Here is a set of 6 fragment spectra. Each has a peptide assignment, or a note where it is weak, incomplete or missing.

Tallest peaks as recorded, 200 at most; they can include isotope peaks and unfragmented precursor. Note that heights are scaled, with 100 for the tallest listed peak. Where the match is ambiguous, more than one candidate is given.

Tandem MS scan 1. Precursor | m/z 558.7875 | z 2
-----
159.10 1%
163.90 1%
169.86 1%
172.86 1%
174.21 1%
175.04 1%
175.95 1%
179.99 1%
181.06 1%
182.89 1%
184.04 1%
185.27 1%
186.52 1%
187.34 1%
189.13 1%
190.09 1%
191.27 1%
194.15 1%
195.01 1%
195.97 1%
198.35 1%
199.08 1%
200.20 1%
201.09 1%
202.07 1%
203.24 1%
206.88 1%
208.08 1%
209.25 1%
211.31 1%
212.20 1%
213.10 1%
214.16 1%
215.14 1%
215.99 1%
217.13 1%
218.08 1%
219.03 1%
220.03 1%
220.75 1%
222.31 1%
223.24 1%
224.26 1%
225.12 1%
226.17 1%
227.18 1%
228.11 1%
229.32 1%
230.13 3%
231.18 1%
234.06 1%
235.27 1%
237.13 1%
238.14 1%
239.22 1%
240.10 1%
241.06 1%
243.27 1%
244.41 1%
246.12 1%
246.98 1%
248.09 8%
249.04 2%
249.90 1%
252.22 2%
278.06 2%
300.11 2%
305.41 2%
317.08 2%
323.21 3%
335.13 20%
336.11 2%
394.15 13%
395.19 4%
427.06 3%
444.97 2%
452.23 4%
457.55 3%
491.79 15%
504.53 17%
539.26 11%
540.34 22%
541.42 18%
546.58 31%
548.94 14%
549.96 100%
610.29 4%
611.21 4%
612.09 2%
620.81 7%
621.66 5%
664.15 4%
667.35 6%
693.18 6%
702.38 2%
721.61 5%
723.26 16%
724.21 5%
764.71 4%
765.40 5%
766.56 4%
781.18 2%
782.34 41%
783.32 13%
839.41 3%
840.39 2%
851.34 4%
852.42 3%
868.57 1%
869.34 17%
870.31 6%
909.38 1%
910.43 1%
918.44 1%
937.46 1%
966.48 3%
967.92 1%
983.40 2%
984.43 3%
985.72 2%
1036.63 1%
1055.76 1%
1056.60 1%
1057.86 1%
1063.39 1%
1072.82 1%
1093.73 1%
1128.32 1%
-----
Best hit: R[Label:13C(6)]DNQFDSPK[Label:2H(4)] (confident)
Modifications: a heavy SILAC label on R1 and a SILAC label on K9
Elemental formula: C40[13C]6H67[2H]4N15O17
Mass error: -0.0 ppm
Assigned peaks:
mz,ion
549.96,parent-18^2
782.34,b6
335.13,y3
869.34,b7
783.32,b6 M+1
248.09,y2
870.31,b7 M+1
667.35,b5
765.40,b6-17
851.34,b7-18
230.13,y2-18
839.41,y7
966.48,b8
317.08,y3-18
840.39,y7 M+1

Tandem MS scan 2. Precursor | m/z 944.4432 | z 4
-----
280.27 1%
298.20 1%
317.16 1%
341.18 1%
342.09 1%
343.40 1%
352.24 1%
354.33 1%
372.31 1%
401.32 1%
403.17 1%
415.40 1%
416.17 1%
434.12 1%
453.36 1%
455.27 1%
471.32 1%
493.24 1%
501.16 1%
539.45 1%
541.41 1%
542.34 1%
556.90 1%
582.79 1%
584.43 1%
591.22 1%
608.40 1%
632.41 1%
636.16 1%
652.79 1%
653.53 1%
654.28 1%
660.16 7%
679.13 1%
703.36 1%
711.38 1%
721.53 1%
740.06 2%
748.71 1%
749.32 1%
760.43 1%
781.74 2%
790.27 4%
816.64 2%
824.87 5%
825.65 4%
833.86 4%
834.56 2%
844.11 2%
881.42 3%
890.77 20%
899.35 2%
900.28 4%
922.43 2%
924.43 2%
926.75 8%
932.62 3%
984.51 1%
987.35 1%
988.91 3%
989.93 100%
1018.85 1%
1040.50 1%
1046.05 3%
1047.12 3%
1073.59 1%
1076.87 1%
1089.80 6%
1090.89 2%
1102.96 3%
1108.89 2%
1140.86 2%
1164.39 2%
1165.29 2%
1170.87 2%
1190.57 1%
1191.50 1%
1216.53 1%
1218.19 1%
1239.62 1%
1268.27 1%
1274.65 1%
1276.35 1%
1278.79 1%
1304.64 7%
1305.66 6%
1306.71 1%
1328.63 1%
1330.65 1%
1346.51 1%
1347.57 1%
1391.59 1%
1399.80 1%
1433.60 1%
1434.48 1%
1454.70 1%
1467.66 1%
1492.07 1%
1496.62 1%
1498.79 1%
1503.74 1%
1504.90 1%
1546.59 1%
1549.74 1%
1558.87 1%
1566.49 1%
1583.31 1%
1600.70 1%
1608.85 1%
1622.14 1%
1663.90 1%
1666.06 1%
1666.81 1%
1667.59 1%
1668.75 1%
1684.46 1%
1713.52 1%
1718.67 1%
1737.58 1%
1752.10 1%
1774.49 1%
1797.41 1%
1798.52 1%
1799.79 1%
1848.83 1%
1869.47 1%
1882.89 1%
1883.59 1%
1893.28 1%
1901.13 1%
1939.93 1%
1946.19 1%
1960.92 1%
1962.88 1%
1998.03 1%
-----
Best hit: SC[Carbamidomethyl]SVSSADQWSEATTSLPPGMQHPASGPAEVLSSSPK[Label:2H(4)] (possible)
Assigned peaks:
mz,ion
989.93,y20^2
890.77,b17-18^2
660.16,y20^3
1089.80,y22^2
1046.05,y21^2
899.35,b17^2

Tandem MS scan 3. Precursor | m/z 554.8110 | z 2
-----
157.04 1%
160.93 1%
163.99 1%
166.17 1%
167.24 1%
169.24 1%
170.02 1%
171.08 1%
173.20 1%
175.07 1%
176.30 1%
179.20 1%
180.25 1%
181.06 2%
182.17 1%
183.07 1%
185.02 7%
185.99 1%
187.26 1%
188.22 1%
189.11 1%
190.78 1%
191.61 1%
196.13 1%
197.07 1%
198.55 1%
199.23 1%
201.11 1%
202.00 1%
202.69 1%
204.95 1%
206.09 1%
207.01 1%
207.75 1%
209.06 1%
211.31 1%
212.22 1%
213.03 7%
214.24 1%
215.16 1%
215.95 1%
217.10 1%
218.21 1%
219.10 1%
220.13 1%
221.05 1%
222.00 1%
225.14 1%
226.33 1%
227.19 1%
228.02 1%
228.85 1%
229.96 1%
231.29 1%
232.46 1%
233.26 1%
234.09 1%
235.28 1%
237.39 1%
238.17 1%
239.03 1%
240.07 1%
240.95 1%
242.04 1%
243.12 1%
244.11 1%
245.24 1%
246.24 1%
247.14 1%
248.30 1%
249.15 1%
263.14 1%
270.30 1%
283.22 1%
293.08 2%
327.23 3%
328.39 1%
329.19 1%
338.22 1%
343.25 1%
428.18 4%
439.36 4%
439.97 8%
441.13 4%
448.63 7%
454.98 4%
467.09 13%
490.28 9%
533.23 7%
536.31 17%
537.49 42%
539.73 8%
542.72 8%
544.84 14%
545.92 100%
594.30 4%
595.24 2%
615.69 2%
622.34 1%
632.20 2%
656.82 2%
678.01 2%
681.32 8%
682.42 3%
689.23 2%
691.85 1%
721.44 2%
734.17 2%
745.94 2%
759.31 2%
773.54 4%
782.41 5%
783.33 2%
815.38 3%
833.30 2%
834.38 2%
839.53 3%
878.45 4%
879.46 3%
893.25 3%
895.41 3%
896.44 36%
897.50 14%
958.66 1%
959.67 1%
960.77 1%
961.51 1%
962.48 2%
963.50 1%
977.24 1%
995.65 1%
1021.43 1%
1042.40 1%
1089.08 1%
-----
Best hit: LVNTSENLSK[Label:2H(4)] (confident)
Modifications: a SILAC label on K10
Elemental formula: C46H77[2H]4N13O18
Mass error: +0.1 ppm
Assigned peaks:
mz,ion
545.92,parent-18^2
896.44,y8
897.50,y8 M+1
439.97,y8-18^2
681.32,y6
213.03,b2
448.63,y8^2
782.41,y7
594.30,y5
428.18,b4
878.45,y8-18
682.42,y6 M+1
327.23,b3
783.33,y7 M+1

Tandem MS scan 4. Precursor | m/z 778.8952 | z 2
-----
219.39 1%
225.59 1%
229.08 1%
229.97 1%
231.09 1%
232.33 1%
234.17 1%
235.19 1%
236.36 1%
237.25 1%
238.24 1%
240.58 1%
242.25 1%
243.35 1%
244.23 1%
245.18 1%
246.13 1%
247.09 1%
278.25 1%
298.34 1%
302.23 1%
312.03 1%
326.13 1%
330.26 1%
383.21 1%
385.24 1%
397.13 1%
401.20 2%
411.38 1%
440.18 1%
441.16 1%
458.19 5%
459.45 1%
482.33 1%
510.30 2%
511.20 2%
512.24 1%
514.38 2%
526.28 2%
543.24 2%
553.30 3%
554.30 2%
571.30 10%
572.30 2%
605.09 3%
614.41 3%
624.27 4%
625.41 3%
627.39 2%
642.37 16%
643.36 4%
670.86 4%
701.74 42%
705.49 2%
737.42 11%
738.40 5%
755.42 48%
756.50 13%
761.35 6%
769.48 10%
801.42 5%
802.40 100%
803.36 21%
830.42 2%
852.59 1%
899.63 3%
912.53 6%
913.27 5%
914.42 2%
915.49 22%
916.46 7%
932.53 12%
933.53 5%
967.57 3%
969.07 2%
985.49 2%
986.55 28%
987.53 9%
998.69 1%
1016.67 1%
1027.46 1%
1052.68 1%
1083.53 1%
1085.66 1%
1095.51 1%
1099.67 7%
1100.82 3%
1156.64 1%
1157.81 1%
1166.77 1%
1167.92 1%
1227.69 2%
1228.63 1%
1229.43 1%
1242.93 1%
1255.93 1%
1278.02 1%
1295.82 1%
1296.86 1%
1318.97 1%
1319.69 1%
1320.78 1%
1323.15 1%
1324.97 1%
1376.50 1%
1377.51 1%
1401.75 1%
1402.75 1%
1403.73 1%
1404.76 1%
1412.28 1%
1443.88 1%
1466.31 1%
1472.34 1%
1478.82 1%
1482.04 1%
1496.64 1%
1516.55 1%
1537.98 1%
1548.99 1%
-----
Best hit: TDIQIALPSGC[Carbamidomethyl]YGR[Label:13C(6)] (confident)
Modifications: carbamidomethylation on C11 and a heavy SILAC label on R14
Elemental formula: C60[13C]6H107N19O22S
Mass error: -0.1 ppm
Assigned peaks:
mz,ion
802.40,y7
755.42,b7
986.55,y9
915.49,y8
803.36,y7 M+1
642.37,b6
756.50,b7 M+1
737.42,b7-18
571.30,b5
987.53,y9 M+1
916.46,y8 M+1
1099.67,y10
624.27,b6-18
670.86,y12^2
643.36,b6 M+1
1100.82,y10 M+1
553.30,b5-18
705.49,y6
572.30,b5 M+1

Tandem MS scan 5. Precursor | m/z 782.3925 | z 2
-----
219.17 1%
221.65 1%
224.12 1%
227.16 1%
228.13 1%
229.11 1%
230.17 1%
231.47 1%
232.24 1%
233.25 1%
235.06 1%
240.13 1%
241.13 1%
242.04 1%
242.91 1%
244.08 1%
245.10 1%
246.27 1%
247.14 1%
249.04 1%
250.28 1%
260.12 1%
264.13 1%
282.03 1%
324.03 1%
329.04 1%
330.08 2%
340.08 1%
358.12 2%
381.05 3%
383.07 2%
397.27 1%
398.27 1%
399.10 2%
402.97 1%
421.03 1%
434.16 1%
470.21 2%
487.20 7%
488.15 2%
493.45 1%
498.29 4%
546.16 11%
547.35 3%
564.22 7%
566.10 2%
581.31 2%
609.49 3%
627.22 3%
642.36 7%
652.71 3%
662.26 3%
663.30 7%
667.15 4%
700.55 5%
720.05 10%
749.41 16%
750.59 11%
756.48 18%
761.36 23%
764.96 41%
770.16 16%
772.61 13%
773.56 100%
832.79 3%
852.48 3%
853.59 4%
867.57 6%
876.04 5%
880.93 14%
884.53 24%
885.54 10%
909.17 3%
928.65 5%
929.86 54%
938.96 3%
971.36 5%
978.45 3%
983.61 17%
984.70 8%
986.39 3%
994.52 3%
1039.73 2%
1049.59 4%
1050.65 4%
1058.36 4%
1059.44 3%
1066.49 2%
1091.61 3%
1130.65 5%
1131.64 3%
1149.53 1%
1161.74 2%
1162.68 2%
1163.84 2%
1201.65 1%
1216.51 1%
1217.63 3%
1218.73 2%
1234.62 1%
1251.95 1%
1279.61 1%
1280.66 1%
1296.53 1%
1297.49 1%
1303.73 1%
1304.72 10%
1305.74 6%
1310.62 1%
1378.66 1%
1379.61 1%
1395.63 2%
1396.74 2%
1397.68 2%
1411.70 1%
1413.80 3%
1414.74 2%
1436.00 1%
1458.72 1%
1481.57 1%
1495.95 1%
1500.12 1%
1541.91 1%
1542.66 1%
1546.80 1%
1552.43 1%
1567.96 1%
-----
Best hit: QMSSFVQNGSTFVK[Label:2H(4)] (confident)
Modifications: a SILAC label on K14
Elemental formula: C68H102[2H]4N18O22S
Mass error: +0.2 ppm
Assigned peaks:
mz,ion
773.56,parent-18^2
884.53,y8
756.48,y7
983.61,y9
885.54,y8 M+1
1304.72,y12
984.70,y9 M+1
564.22,b5-17
642.36,y6
663.30,b6-17
1305.74,y12 M+1
867.57,y8-17
1130.65,y10
498.29,y4
1049.59,b10-17
609.49,y11^2
662.26,b6-18
1217.63,y11
1131.64,y10 M+1
1413.80,b13
581.31,b5
1397.68,b13-17 M+1
1066.49,b10
1396.74,b13-17
1218.73,y11 M+1
1414.74,b13 M+1

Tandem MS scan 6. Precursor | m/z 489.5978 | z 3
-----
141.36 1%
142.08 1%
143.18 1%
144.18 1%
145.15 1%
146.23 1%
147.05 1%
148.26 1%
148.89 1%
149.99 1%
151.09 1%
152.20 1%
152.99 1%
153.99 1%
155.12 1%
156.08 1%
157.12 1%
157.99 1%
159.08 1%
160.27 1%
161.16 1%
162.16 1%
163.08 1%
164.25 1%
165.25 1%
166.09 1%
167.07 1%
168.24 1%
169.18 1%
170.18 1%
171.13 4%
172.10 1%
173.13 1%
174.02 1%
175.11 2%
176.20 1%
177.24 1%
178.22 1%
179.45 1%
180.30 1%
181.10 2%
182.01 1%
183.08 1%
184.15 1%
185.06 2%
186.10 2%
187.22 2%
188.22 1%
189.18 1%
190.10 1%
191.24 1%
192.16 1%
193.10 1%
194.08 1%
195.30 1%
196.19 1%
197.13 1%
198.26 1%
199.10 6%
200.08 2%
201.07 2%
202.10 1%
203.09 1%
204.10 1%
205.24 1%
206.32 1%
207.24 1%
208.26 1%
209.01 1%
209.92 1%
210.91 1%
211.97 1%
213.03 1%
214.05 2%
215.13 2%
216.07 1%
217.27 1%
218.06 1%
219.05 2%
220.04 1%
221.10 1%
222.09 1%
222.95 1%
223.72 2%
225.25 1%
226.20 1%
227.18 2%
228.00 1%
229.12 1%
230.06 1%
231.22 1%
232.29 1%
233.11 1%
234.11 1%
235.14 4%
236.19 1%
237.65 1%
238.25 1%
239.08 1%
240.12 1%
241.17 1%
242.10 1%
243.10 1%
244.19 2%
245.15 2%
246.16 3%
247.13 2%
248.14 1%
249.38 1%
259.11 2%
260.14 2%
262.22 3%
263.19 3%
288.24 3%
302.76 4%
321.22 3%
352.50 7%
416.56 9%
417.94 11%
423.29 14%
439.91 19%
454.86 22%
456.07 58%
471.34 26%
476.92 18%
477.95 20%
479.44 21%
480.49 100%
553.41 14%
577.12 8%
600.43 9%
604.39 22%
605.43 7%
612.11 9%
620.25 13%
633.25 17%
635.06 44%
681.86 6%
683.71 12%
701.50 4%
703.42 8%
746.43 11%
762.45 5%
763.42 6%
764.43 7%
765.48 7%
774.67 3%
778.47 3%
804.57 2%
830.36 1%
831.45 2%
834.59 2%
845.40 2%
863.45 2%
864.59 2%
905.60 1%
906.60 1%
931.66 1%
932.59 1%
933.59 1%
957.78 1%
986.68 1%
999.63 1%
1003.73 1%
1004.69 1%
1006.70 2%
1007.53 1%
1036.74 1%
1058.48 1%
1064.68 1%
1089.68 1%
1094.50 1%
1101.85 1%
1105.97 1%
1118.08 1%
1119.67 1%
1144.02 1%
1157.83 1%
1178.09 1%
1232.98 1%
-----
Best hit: TPYVTTTVSAHSAK[Label:2H(4)] (confident)
Modifications: a SILAC label on K14
Elemental formula: C64H99[2H]4N17O22
Mass error: +0.1 ppm
Assigned peaks:
mz,ion
456.07,y13^3
635.06,y12^2
604.39,y6
423.29,b8-18^2
553.41,y11^2
683.71,y13^2
417.94,y12-18^3 or y12-17^3
746.43,b7-18
703.42,y7
352.50,y7^2
605.43,y6 M+1
764.43,b7
199.10,b2
171.13,a2
863.45,b8
804.57,y8
259.11,y5^2
845.40,b8-18
181.10,b2-18
1006.70,y10
864.59,b8 M+1
1007.53,y10 M+1

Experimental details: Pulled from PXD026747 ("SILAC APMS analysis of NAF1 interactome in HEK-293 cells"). The sample was sourced from Homo sapiens. The peptides result from digestion with trypsin. Measured on LTQ Orbitrap Elite. Fragments were measured at unit resolution, so match them within 0.5 m/z.